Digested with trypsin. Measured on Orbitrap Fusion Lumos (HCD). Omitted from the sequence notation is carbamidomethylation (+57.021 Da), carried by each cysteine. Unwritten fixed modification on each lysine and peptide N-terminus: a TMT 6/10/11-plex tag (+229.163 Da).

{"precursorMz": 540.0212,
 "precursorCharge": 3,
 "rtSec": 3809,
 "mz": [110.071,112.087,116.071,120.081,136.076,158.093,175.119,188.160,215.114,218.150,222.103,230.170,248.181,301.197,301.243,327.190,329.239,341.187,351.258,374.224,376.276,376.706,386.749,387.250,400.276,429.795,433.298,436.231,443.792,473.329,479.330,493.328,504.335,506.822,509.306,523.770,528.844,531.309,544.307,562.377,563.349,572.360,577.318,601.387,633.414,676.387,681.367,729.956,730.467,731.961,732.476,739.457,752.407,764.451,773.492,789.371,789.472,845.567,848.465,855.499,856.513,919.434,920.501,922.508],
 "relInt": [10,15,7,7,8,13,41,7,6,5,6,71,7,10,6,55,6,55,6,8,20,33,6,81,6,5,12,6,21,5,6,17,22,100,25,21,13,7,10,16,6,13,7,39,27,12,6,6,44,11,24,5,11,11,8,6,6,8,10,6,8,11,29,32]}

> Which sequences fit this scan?
KADIVASVK
How sure: 0.99

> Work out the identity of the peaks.
230.170: whole tag | 376.276: y1 | 387.250: b3(2+) | 443.792: b4(2+) | 493.328: b5(2+) | 528.844: b6(2+) | 562.377: y3 | 572.360: b7(2+) | 633.414: y4 | 732.476: y5 | 773.492: b3 | 845.567: y6

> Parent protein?
Nitrogen assimilation regulatory protein (Synpcc7942_1527, Q31N12), residues 322 to 330.

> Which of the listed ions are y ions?
y1, y3, y4, y5 and y6.

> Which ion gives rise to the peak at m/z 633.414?
m/z: 633.414 | Ion: y4 | Description: the last 4 residues (ASVK), charge 1+